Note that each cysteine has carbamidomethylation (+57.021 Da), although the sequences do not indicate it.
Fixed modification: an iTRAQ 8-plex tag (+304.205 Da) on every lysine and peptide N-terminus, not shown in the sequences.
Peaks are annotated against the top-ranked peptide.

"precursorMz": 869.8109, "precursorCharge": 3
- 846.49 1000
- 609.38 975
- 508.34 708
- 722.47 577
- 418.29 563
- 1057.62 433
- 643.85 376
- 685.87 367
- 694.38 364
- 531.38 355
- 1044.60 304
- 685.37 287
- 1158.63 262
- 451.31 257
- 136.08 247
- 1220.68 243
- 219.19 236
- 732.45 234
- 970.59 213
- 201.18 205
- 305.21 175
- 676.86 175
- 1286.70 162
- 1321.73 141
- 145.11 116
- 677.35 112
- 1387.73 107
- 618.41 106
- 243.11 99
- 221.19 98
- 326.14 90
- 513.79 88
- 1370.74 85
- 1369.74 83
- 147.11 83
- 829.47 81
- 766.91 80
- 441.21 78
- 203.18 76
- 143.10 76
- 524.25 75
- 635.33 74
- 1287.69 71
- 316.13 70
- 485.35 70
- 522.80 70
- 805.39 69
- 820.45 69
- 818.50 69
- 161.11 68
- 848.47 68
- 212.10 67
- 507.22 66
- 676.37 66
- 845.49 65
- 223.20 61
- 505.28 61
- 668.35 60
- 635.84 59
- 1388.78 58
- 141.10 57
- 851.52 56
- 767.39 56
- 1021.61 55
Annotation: y1 = 451.31; y2 = 508.34; y3 = 609.38; y4 = 722.47; y6 = 970.59; y7 = 1057.62; y8 = 1220.68; y9 = 1321.73; b1 = 418.29; b2 = 531.38; b3 = 618.41; b4 = 732.45; b5 = 846.49; b7 = 1044.60; b8 = 1158.63; b9 = 1286.70; b10 = 1387.73; y5-H2O = 851.52; b5-NH3 = 829.47; b10-H2O = 1369.74; b10-NH3 = 1370.74; a5 = 818.50; int(NP) = 212.10; int(NQ) = 243.11; int(NNP) = 326.14; int(PTNQ) = 441.21; int(NQTY) = 507.22; Y immonium = 136.08; tag ion = 305.21
Possible peptides:
1. ILSNNPTNQTYSTFLTGK - secure, 99%
Calculated mass: 2606.4165 Da
Matched intensity: 66%
Bond coverage: 15 of 17
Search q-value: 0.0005
Species: Phaeodactylum tricornutum
Observed mass: 2606.411 Da
Stretches of unproven order: P6-T7, T13-F14

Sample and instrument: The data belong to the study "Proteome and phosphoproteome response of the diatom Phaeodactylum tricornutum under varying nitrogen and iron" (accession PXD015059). Species: Phaeodactylum tricornutum. Conditions of this sample: material: cells. Enzymatic digestion was performed using trypsin. Instrument for these spectra: LTQ Orbitrap Velos.